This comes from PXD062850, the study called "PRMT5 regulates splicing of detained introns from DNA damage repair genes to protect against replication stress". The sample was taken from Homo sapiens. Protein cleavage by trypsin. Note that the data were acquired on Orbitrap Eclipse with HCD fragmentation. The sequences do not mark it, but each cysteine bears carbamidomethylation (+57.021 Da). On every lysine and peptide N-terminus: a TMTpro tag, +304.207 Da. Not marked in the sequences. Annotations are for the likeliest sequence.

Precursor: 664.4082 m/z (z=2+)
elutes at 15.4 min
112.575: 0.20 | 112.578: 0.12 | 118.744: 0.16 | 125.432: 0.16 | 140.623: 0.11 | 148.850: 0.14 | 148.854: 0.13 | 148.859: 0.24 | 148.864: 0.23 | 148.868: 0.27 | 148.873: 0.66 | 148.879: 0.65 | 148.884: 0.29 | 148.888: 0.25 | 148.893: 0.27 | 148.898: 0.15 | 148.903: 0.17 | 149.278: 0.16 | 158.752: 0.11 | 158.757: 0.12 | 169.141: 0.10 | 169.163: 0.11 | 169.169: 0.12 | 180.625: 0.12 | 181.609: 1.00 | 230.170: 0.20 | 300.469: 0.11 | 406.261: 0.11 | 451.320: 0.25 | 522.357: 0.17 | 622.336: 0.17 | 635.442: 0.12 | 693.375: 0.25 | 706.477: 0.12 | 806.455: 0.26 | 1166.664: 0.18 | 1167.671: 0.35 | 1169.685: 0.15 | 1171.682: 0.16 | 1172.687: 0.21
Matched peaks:
b1+: 406.261
y1+: 451.320
y2+: 522.357
b3+: 622.336
y3+: 635.442
b4+: 693.375
y4+: 706.477
b5+: 806.455
Peptide call: TSEALAK (98%)
Mods: only the fixed ones; Calculated mass: 1326.8004 Da; Mass error: +1.1 ppm; Bonds covered: 5 of 6; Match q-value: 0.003; Precursor neutral mass: 1326.802 Da